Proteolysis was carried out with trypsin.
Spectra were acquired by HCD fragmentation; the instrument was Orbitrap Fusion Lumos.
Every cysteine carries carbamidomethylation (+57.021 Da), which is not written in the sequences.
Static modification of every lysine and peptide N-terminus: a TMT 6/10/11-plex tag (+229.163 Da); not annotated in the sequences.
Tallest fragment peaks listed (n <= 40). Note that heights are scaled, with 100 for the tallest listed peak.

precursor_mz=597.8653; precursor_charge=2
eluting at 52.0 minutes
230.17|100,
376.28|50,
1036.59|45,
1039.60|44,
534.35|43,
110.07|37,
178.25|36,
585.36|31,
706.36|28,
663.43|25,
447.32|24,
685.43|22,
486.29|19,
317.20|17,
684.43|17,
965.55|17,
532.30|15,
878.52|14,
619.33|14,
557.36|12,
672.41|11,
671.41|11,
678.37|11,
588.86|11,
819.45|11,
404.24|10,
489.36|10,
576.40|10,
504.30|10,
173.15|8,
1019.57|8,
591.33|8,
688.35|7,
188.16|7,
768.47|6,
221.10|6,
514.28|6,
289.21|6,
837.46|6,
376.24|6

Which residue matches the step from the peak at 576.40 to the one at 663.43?
Gap: 87.03 | Match: serine (S) | Residue mass: 87.03

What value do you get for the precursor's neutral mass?
The expression (m/z − 1.00728) × 2 evaluates to 1193.716 Da.

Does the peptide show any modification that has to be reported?
Modifications to report: none.

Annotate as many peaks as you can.
376.28: y1 +K; 489.36: y2 +I; 576.40: y3 +S; 663.43: y4 +S; 878.52: y6 +SQ; 317.20: b1 +S; 404.24: b2 +S; 532.30: b3 +Q; 619.33: b4 +S; 706.36: b5 +S; 819.45: b6 +I; 514.28: b3-H2O; 688.35: b5-H2O; 289.21: a1; 376.24: a2; 504.30: a3; 591.33: a4; 678.37: a5; 588.86: precursor-H2O^2; 230.17: intact tag

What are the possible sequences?
* SSQSSIK (prob. 99%)

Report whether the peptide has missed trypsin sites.
Zero.

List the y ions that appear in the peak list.
y1, y2, y3, y4 and y6.

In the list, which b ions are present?
b1, b2, b3, b4, b5 and b6.

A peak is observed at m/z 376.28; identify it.
Ion y1 is the peak at m/z 376.28: the last residue (K), charge 1+.